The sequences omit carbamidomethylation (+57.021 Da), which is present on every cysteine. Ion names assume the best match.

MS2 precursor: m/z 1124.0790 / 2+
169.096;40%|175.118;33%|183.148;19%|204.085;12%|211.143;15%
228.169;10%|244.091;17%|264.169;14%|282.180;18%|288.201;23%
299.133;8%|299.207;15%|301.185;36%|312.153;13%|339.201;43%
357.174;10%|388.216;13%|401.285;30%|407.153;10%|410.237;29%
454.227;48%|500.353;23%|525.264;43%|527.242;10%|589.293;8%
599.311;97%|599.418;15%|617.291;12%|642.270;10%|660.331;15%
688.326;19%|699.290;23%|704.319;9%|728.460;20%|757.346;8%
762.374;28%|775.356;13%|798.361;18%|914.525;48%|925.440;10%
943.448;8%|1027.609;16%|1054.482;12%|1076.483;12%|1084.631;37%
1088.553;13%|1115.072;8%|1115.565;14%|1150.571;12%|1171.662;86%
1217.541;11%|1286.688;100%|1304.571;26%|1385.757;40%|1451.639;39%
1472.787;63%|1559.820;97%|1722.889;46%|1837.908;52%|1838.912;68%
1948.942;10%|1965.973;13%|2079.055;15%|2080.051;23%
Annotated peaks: 175.118 [y1] | 288.201 [y2] | 401.285 [y3] | 500.353 [y4] | 599.418 [y5] | 728.460 [y6] | 914.525 [y8] | 1027.609 [y9] | 1084.631 [y10] | 1171.662 [y11] | 1286.688 [y12] | 1385.757 [y13] | 1472.787 [y14] | 1559.820 [y15] | 1722.889 [y16] | 1837.908 [y17] | 1965.973 [y18] | 2079.055 [y19] | 1088.553 [y20^2+] | 169.096 [b2] | 282.180 [b3] | 410.237 [b4] | 525.264 [b5] | 688.326 [b6] | 775.356 [b7] | 1076.483 [b10] | 1948.942 [y18-17] | 264.169 [b3-18] | 757.346 [b7-18] | 943.448 [b9-18] | 660.331 [a6] | 1115.072 [prec-18^2+] | 1115.565 [prec-17^2+] | 183.148 [internal PL-28] | 211.143 [internal PL] | 244.091 [internal QD] | 339.201 [internal PLQ] | 357.174 [internal LQD] | 407.153 [internal QDY] | 454.227 [internal PLQD] | 617.291 [internal PLQDY] | 704.319 [internal PLQDYS] | 1838.912 [y17 13C] | 2080.051 [y19 13C]
Leading candidate: APLQDYSSVDSGLGEEVVILR [0.99]
Modified residues: none
Chemical formula: C98H159N25O35
Intensity explained: 76%
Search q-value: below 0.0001
Protein: Zgc:152830 (zgc:152830, A0A671U9K6)
Organism: Sparus aurata
Measured neutral mass: 2246.143 Da

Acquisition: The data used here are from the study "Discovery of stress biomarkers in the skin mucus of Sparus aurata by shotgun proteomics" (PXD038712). The sample derives from Sparus aurata. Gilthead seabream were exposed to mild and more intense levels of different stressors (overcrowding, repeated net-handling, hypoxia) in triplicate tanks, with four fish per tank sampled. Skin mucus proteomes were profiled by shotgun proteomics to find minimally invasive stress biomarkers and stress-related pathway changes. Conditions of this sample: material: skin mucus; treatment: hypoxia. The digest was prepared with trypsin. Instrument for these spectra: Q Exactive.